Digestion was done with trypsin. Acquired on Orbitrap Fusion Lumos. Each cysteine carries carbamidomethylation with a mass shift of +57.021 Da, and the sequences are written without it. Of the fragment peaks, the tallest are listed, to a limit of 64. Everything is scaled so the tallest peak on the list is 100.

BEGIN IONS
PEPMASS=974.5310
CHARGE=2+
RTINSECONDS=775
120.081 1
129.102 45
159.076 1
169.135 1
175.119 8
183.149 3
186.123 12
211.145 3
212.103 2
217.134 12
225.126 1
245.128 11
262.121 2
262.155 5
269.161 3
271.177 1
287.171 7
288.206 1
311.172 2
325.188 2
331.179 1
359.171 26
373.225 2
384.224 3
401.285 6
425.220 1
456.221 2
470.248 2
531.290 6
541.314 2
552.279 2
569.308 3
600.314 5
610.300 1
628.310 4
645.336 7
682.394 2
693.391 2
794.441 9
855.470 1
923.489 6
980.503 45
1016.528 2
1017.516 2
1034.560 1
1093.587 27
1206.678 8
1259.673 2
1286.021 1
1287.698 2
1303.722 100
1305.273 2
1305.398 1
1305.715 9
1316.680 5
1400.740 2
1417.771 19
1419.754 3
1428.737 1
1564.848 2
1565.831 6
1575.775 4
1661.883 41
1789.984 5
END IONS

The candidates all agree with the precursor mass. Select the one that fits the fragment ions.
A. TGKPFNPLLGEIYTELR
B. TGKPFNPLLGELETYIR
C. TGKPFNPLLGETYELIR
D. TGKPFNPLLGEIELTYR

Best fit: C
b and y ions matched to peaks: 18 for A, 18 for B, 20 for C and 17 for D.

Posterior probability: 99%
Labelled peaks:
- immonium F, 120.081
- b2, 159.076
- y1, 175.119
- int. PL-CO, 183.149
- int. GK, 186.123
- int. PL, 211.145
- int. NP, 212.103
- int. PF-CO, 217.134
- int. PF, 245.128
- b3-H2O, 269.161
- y2-NH3, 271.177
- b3, 287.171
- y2, 288.206
- int. NPL, 325.188
- int. PFN, 359.171
- int. KPF, 373.225
- b4, 384.224
- y3, 401.285
- int. PFNP, 456.221
- b5, 531.290
- int. PFNPL, 569.308
- b6-NH3, 628.310
- b6, 645.336
- int. PFNPLL, 682.394
- y5, 693.391
- y6, 794.441
- b8, 855.470
- y7, 923.489
- y8, 980.503
- y9, 1093.587
- y10, 1206.678
- y11, 1303.722
- y12, 1417.771
- y13, 1564.848
- y14, 1661.883
- y15, 1789.984